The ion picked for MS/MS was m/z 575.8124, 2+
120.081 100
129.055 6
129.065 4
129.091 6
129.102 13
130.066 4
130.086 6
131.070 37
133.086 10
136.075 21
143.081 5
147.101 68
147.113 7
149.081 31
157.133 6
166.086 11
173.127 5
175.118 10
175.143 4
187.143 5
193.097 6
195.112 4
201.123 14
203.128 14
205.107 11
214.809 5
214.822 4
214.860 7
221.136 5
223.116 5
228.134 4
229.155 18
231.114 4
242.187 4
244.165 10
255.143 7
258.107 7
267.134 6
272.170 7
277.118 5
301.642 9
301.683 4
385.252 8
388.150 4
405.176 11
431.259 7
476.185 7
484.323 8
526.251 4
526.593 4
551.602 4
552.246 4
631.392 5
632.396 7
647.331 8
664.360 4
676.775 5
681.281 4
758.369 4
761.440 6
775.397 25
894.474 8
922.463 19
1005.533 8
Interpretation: KIEFEQFLP (55%); or anything else (45%)
Observed mass: 1149.610 Da
Ions assigned:
- Imm-F, 120.081
- y2, 229.155
- b2, 242.187
- int FEQ, 405.176
- int FEQF, 552.246
- b5, 647.331
- b6-NH3, 758.369
- b6, 775.397
- a7, 894.474
- b7, 922.463

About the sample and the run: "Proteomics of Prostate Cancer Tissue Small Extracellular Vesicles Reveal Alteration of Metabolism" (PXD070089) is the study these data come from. Species of origin: Mus musculus. Sample details: material: prostate tissue small extracellular vesicles; extract: ultracentrifugation with iodixanol density cushion. The protease used was trypsin. The spectra come from Q Exactive HF, and fragmentation was by HCD.